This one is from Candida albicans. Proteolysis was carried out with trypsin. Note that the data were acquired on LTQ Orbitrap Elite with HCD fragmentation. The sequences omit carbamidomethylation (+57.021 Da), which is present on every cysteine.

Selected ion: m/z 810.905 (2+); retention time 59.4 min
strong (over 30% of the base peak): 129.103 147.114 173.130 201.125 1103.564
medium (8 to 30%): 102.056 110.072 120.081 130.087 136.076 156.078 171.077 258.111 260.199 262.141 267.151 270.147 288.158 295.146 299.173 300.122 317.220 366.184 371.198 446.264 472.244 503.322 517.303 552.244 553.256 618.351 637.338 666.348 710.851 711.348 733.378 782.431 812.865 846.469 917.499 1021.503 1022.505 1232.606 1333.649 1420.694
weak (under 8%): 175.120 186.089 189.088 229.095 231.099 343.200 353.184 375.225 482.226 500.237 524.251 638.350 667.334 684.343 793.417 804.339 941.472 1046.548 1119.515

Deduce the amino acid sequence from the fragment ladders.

The precursor m/z of 810.905 at charge 2+ translates to a neutral mass of 1619.795 Da.

y fragments, read from the C-terminus, starting with one water and one proton (19.018):
y1 147.114: +128.096 = K
y2 262.141: +115.027 = D
y3 375.225: +113.084 = L/I
y4 503.322: +128.097 = K
y5 618.351: +115.029 = D
y6 733.378: +115.027 = D
y7 846.469: +113.091 = L/I
y8 917.499: +71.030 = A
y9 1046.548: +129.049 = E
y10 1103.564: +57.016 = G
y11 1232.606: +129.042 = E
y12 1333.649: +101.043 = T
y13 1420.694: +87.045 = S
How far from the last y ion to MH+? 200.11 = a gap that may be L/I + S, or T + V (this step gives no order)

The b-ion series, read from the N-terminus, with a start of 1.007 (one proton):
b2 201.125: +200.118 = a gap that may be L/I + S, or T + V (this step gives no order)
b3 288.158: +87.033 = S

These singly charged ions give only part of the sequence: (200.118 Da)STEGEALDDKLDK. Read L as L or I.

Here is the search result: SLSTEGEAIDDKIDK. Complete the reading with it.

200.118: SL, 200.116 by calculation
The peptide's calculated mass is 1619.789 Da.

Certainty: 0.99
Explained peaks: 102.056 is E immonium | 129.103 is y1-H2O | 130.087 is y1-NH3 | 147.114 is y1 | 171.077 is ST-H2O internal | 173.130 is a2 | 189.088 is ST internal | 201.125 is b2 | 231.099 is TE internal | 258.111 is GEA internal | 262.141 is y2 | 270.147 is b3-H2O | 288.158 is b3 | 371.198 is b4-H2O | 375.225 is y3 | 472.244 is IDDK internal | 500.237 is b5-H2O | 503.322 is y4 | 618.351 is y5 | 667.334 is y12^2+ | 710.851 is y13^2+ | 711.348 is y13^2+ M+1 | 733.378 is y6 | 846.469 is y7 | 917.499 is y8 | 1046.548 is y9 | 1103.564 is y10 | 1232.606 is y11 | 1333.649 is y12 | 1420.694 is y13